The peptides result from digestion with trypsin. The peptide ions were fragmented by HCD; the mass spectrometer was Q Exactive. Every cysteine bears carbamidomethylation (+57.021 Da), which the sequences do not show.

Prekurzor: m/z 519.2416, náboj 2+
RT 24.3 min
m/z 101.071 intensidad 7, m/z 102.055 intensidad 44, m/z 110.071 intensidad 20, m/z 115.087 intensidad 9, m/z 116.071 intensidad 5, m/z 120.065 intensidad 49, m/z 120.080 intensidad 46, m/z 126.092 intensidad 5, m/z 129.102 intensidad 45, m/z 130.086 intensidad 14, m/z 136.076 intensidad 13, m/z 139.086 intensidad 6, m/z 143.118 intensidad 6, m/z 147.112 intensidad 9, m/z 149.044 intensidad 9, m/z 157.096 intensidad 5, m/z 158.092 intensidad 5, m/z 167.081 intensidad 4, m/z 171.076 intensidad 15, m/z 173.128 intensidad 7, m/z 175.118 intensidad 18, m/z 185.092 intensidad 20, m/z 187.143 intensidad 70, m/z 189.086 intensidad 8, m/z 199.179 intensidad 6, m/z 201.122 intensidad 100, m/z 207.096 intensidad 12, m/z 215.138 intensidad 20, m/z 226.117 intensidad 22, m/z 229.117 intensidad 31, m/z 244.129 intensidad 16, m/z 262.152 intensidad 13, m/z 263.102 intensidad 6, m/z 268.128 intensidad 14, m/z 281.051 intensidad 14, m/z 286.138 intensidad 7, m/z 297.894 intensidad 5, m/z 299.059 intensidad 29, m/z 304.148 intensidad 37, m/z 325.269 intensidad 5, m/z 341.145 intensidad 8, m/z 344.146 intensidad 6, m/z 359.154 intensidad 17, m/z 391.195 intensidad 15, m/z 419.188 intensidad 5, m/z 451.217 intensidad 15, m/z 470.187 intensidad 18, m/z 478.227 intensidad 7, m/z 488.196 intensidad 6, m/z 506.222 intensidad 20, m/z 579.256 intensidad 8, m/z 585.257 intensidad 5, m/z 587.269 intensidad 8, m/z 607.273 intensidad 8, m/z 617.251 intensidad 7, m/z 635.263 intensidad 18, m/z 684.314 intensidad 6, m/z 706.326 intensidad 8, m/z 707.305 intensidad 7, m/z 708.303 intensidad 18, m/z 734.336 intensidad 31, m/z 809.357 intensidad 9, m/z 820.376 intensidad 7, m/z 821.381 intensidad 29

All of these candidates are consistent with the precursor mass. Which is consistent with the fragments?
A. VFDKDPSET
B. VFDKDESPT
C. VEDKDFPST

Selected: C, VEDKDFPST. A count of matched b and y ions gives 1 for A, 4 for B and 9 for C.

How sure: 99%
Matched peaks:
mz,ion
102.06,y1-H2O
120.07,y1
120.08,imm. F
189.09,y2-H2O
201.12,a2
207.10,y2
229.12,b2
286.14,y3-H2O
304.15,y3
344.15,b3
359.15,b6-NH3²⁺
391.20,int(KDF)
451.22,y4
488.20,int(EDKD)
506.22,int(DKDF)
587.27,b5
734.34,b6
809.36,y7